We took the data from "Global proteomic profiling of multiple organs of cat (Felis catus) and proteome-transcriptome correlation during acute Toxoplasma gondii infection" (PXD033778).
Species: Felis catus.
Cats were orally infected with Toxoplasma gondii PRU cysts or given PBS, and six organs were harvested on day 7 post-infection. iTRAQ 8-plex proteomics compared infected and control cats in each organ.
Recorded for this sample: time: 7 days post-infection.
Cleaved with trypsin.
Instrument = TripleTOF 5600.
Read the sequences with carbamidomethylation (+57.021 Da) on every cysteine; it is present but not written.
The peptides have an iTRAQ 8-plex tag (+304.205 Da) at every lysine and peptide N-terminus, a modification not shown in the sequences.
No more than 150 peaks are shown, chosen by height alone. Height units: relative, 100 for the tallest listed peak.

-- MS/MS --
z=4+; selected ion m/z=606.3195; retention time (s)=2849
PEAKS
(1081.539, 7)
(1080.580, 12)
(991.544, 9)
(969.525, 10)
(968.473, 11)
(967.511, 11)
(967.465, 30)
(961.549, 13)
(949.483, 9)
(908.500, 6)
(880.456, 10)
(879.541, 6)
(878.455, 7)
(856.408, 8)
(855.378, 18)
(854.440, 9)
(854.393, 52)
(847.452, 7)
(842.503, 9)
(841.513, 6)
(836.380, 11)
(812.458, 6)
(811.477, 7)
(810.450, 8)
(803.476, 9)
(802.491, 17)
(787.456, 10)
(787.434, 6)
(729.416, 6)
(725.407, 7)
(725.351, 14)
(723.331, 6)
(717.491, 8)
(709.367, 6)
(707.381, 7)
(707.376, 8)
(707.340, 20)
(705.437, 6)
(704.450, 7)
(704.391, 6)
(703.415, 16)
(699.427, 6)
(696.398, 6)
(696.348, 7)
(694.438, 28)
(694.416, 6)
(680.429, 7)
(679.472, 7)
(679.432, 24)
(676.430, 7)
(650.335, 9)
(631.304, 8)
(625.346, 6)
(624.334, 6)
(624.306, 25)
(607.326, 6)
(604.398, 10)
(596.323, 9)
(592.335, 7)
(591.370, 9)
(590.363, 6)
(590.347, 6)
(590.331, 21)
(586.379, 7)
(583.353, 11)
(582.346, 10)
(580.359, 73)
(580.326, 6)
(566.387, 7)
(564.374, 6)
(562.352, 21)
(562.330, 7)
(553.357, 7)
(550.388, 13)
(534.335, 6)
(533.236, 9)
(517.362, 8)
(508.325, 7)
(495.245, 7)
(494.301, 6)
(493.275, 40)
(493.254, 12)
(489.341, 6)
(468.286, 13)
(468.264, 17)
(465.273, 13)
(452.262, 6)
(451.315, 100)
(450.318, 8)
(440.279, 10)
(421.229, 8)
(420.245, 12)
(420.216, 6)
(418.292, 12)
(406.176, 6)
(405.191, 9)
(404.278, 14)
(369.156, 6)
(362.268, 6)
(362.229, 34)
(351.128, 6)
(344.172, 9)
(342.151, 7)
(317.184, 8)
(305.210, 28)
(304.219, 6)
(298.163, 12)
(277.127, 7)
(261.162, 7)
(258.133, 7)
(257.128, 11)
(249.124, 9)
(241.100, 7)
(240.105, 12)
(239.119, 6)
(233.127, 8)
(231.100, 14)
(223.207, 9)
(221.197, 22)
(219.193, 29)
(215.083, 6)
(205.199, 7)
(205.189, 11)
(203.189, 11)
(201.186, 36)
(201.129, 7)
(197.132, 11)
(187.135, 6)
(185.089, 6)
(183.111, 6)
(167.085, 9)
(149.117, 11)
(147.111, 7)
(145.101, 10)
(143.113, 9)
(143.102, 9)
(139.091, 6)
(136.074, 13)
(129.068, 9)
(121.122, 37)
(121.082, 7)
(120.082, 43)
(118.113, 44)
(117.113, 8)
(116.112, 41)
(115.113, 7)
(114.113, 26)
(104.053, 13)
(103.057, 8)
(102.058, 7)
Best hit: GMMTELLFEQQMVEK (99%)
Formula: C92[13C]14H176N24[15N]2O31S3
Precursor error: -3.2 ppm
Share of listed intensity explained: 38%
Bond coverage: 11 of 14
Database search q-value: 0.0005
Source protein: A-kinase anchoring protein 13 (AKAP13, A0ABI7ZL75)
Location: 2009-2023
Species: Felis catus
Residues whose order the peaks leave open: F8-Q11
Ions assigned: y1 (451.315) | y2 (580.359) | y3 (679.432) | y4 (810.450) | b1 (362.229) | b2 (493.275) | b3 (624.306) | b4 (725.351) | b5 (854.393) | b6 (967.465) | b7 (1080.580) | y2-H2O (562.352) | b4-H2O (707.340) | b5-H2O (836.380) | b6-H2O (949.483) | a2 (465.273) | a3 (596.323) | imm. M (104.053) | whole tag (305.210) | tag reporter (114.113) | tag reporter (115.113) | tag reporter (116.112) | tag reporter (117.113) | tag reporter (118.113) | tag reporter (121.122) | b6+i (968.473)